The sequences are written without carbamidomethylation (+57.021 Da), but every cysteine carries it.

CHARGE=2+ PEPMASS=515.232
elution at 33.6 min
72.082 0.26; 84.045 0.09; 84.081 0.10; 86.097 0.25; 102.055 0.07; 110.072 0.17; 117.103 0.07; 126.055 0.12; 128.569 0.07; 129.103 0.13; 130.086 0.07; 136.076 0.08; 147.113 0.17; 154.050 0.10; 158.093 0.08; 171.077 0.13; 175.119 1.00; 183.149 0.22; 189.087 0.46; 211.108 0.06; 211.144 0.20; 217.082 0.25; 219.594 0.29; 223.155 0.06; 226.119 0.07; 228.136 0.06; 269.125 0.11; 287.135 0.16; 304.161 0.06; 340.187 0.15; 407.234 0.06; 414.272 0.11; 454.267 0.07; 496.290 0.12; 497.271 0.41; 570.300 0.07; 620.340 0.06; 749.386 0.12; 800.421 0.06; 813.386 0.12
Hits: {"SEENYM[Oxidation]LK": 0.99}
Monoisotopic mass: 1028.4485 Da
Explained intensity: 33%
Cleavages seen: 4 of 7
Observed mass: 1028.449 Da
Residues the ladder does not order: S1-E2, E3-N4, M6-L7
What each peak is:
a2: 189.087
L/I immonium: 86.097
b2: 217.082
y1: 147.113
y1-18: 129.103
y6-64: 749.386
y6: 813.386
K-17 immonium: 84.081
E-18 immonium: 84.045
Y immonium: 136.076
y1-17: 130.086
E immonium: 102.055
y4: 570.300
y3: 407.234
y5-64: 620.340

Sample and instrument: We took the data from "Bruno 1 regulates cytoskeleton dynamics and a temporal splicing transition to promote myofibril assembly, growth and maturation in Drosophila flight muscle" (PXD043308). This one is from Drosophila melanogaster. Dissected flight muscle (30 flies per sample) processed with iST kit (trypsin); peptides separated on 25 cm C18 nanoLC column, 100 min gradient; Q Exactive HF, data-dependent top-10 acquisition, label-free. Conditions of this sample: material: flight muscle. Protease for the digest: trypsin. Instrument used: Q Exactive HF. Fragmentation used: HCD.